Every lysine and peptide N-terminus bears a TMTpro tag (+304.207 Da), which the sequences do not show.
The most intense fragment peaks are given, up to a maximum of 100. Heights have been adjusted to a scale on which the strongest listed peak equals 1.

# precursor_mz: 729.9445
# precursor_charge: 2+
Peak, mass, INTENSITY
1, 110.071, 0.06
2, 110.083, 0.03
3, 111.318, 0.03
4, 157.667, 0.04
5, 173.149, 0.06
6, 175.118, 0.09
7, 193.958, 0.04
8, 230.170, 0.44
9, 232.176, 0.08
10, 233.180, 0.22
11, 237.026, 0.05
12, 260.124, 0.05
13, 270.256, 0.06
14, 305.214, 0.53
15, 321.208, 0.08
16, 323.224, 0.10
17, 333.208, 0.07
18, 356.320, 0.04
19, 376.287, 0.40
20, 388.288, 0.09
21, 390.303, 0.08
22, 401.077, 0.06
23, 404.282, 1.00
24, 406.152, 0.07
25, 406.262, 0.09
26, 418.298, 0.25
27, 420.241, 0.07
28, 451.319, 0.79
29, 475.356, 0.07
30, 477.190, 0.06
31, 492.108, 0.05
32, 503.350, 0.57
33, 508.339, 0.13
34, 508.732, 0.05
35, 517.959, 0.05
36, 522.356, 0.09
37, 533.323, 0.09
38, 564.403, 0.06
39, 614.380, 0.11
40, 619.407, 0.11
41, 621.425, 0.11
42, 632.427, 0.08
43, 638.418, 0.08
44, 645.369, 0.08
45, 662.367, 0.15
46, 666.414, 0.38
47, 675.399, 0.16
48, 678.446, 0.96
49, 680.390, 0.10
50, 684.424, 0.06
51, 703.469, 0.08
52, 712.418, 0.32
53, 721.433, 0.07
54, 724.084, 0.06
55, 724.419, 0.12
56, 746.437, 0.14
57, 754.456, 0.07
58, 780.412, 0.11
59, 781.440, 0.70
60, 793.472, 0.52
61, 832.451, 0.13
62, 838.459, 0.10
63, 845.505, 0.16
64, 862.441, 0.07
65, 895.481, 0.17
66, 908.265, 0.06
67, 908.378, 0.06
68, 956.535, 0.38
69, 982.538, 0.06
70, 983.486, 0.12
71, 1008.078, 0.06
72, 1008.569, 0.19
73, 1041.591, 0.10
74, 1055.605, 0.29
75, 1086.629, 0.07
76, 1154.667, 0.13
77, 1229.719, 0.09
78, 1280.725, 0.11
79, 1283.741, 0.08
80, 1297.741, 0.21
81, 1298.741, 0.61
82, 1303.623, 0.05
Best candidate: VVYN(+0.98)GGIK, 99%
Mods: deamidation on N4 | Intensity explained: 53%
Assignments: 305.214 (cleaved tag) | 376.287 (a1) | 404.282 (b1) | 451.319 (y1) | 475.356 (a2) | 503.350 (b2) | 564.403 (y2) | 621.425 (y3) | 638.418 (a3) | 666.414 (b3) | 678.446 (y4) | 721.433 (precursor-NH3 2+) | 781.440 (b4) | 793.472 (y5) | 838.459 (b5) | 895.481 (b6) | 956.535 (y6) | 1008.569 (b7) | 1055.605 (y7)

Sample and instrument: Sampled organism(s): Mus musculus. Sample conditions: strain: C57BL/6J; genotype: wild type; mixed in run: ages 6, 15, 24 and 30 months. The digest was prepared with trypsin. Note that the instrument was Orbitrap Fusion Lumos.